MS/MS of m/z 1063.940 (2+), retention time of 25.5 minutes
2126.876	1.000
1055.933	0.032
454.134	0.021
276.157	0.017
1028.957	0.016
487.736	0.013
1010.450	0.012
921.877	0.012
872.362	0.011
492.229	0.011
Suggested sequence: DGIHGATMSSAEFSEDSEEK, low, 60%
Neutral mass: 2125.865 Da
Ion assignments: 276.157 (y2), 492.229 (y4), 1010.450 (b11-H2O), 2126.876 (parent)

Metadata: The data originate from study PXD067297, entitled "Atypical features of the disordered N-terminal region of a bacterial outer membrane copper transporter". Derived from Caulobacter vibrioides NA1000. Sample details: strain: NA1000; medium: PYE. The digest was prepared with trypsin. Acquisition instrument: timsTOF Pro.